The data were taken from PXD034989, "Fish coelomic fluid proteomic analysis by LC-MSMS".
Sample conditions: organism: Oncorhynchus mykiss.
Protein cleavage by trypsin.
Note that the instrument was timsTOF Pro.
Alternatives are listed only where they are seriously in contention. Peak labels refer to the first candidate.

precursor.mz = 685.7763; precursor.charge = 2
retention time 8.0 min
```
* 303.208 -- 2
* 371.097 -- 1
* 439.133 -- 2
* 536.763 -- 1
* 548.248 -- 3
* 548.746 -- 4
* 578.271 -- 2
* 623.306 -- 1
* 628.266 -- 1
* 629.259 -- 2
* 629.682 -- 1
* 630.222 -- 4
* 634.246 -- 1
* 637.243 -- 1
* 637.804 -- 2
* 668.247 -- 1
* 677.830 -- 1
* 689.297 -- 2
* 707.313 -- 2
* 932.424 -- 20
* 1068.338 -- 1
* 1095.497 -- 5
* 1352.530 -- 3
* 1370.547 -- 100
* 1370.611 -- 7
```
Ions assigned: {"y4": 578.271, "y5 +E": 707.313, "y7 +PQ": 932.424, "y8 +Y": 1095.497, "y8++": 548.248, "y9++ +C(cam)": 628.266, "b3 +DC(cam)Y": 439.133, "b8": 1068.338, "y5-H2O": 689.297, "precursor": 1370.547, "internal-PQEC(cam)D": 630.222, "y8++ isotope": 548.746}
Hits:
1) DC(cam)YPQEC(cam)DKR 99%
Modified residues: carbamidomethylation on C2 and carbamidomethylation on C7
Theoretical neutral mass: 1369.5391 Da
Precursor error: -0.8 ppm
Explained intensity: 86%
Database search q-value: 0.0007
Observed mass: 1369.538 Da
Residues whose order the peaks leave open: P4-Q5, C7-D8, K9-R10